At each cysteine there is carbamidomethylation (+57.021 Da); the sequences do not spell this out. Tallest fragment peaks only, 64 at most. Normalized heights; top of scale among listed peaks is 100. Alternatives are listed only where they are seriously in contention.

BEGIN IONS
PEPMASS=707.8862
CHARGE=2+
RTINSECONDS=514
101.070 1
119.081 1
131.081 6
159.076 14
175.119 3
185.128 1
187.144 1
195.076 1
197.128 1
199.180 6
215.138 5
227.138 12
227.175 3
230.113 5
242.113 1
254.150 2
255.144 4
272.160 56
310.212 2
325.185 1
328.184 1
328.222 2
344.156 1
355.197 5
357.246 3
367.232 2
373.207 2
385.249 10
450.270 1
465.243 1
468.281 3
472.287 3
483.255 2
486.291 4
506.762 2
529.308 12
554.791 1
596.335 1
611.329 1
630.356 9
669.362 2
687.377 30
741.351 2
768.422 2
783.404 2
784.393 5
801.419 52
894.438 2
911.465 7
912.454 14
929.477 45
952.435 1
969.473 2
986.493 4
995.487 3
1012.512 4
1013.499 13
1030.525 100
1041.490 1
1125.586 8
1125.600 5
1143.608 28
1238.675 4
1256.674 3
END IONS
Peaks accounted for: Q immonium (101.070) | a2 (131.081) | b2 (159.076) | y1 (175.119) | int(AL) (185.128) | int(LT-CO) (187.144) | int(LT-H2O) (197.128) | int(LL-CO) (199.180) | int(LT) (215.138) | int(LL) (227.175) | int(TQ) (230.113) | b3-H2O (254.150) | y2-NH3 (255.144) | b3 (272.160) | int(LLT-H2O) (310.212) | int(LLT) (328.222) | int(TQN) (344.156) | int(GSLP) (355.197) | b4-H2O (367.232) | y9 2+ (465.243) | b5-H2O (468.281) | y4 (472.287) | b5 (486.291) | y10-H2O 2+ (506.762) | y5 (529.308) | b6-H2O (596.335) | y6 (630.356) | y7-H2O (669.362) | y7 (687.377) | y8-H2O (783.404) | y8-NH3 (784.393) | y8 (801.419) | y9-H2O (911.465) | y9-NH3 (912.454) | y9 (929.477) | b11-H2O (1012.512) | b12-H2O (1125.586) | y11-H2O (1125.600) | b12 (1143.608) | y12-H2O (1238.675)
First choice: SALLTQNGTGSLPR, very high, 99%
Calculated mass: 1413.7576 Da | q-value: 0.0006 | Neutral mass: 1413.758 Da | Order not shown by the fragments: S1-A2, L4-T5, S11-L12

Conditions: Protein digestion was performed with trypsin. Instrument | Orbitrap Fusion Lumos.